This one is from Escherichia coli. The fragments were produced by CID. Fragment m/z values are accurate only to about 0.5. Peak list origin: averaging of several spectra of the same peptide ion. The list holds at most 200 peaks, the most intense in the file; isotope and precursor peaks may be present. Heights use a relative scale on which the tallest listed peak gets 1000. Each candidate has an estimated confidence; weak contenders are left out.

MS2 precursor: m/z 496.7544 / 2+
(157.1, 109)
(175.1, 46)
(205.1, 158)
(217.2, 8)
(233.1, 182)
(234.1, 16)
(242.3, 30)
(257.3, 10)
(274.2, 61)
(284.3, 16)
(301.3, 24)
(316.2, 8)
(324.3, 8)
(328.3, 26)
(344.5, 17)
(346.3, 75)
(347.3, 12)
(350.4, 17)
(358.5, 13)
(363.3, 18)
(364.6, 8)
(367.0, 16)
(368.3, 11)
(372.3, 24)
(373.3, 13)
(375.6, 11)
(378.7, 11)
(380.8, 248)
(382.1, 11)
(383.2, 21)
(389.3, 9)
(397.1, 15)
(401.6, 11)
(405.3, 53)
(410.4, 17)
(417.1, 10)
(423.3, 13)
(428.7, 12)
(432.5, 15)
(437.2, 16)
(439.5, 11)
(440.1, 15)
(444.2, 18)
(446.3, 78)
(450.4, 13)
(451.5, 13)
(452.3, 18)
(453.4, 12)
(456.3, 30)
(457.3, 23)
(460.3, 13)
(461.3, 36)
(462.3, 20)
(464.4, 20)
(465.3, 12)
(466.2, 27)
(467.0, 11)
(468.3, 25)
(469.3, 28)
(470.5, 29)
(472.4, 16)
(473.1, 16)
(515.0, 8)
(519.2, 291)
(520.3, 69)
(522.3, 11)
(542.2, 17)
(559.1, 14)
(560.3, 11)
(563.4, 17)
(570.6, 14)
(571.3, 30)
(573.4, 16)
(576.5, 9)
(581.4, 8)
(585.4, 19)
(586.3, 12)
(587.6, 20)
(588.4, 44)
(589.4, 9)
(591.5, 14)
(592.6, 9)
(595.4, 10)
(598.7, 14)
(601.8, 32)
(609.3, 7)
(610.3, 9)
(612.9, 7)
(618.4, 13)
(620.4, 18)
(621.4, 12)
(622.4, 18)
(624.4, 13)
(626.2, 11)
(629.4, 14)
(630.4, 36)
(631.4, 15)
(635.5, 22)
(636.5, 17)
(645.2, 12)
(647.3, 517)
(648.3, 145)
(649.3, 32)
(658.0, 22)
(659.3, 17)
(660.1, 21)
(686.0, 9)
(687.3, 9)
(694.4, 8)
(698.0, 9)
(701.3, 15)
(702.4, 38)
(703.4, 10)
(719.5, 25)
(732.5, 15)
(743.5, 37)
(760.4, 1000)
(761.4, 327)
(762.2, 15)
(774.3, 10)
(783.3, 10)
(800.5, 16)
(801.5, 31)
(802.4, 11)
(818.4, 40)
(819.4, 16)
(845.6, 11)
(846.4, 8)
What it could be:
- TMLQNMVR (confident, 99%)
Elemental formula: C40H73N13O12S2; Explained intensity: 68%; Bonds covered: 6 of 7; Source protein: Altronate dehydratase (uxaA, P42604); Protein positions: 178-185; Taxon: Escherichia coli; Stretches of unproven order: T1-M2
Assigned peaks:
175.1,y1+ +R
274.2,y2+ +V
405.3,y3+ +M
519.2,y4+ +N
647.3,y5+ +Q
760.4,y6+ +L
380.8,y6++
233.1,b2+ +TM
346.3,b3+ +L
588.4,b5+ +QN
818.4,b7+ +MV
157.1,y1-H2O+
630.4,y5-NH3+
328.3,b3-H2O+
456.3,b4-H2O+
571.3,b5-NH3+
702.4,b6-NH3+
205.1,a2+
520.3,y4+ 13C
589.4,b5+ 13C
631.4,y5-NH3+ 13C
648.3,y5+ 13C
703.4,b6-NH3+ 13C
761.4,y6+ 13C
819.4,b7+ 13C